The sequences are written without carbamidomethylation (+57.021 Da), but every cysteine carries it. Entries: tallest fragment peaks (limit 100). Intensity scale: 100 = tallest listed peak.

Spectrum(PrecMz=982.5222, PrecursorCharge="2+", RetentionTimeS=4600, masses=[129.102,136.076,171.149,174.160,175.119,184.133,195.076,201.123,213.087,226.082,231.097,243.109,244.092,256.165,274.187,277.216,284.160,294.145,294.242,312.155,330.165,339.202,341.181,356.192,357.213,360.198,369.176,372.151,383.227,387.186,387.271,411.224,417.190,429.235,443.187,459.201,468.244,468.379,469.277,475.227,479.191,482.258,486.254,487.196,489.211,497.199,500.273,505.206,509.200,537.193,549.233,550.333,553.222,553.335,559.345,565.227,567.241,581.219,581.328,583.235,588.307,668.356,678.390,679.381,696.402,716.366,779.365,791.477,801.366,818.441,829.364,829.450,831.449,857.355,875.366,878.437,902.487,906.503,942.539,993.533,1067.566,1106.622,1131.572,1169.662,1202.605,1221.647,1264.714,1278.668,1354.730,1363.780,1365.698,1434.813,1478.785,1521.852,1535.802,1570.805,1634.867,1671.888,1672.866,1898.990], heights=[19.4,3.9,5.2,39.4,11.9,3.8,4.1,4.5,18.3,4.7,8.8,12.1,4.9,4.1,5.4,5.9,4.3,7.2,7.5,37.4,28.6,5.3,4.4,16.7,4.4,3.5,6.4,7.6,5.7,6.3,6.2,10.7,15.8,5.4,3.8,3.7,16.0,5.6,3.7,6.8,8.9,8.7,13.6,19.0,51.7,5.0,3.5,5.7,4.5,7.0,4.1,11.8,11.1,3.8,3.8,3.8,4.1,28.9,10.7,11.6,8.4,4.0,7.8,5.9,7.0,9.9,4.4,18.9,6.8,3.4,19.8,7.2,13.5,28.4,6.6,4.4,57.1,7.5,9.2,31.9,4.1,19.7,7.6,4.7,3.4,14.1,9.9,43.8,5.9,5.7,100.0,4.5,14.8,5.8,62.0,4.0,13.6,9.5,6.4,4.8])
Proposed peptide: ETVVGISGDISDLQYIVR
Assignment confidence: firm, 99%
Modifications: none
Elemental formula: C86H142N22O30
Calculated monoisotopic mass: 1963.0262 Da
Precursor mass error: +1.8 ppm
Share of listed intensity explained: 45%
Protein: Proteasome subunit beta (PRE4, A0A1D8PNC8)
Position in protein: 90-107
Protein's organism: Candida albicans
Measured neutral mass: 1963.030 Da
Residues whose order the peaks leave open: E1-T2
Peak assignments:
136.076  Y immonium
175.119  y1
201.123  int. TV
213.087  b2-H2O
231.097  b2
256.165  int. VVG
274.187  y2
312.155  b3-H2O
330.165  b3
357.213  int. TVVG
387.271  y3
411.224  b4-H2O
429.235  b4
468.244  b5-H2O
486.254  b5
550.333  y4
581.328  b6-H2O
668.356  b7-H2O
678.390  y5
791.477  y6
906.503  y7
993.533  y8
1106.622  y9
1221.647  y10
1278.668  y11
1365.698  y12
1478.785  y13
1535.802  y14
1634.867  y15

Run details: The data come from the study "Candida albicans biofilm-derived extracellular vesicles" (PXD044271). Taxon: Candida albicans. Recorded for this sample: strain: SC5314; material: biofilm-derived extracellular vesicles; medium: RPMI 1640 with HEPES; time: 48 h biofilm growth. The protease here was trypsin. Instrument used: Q Exactive HF.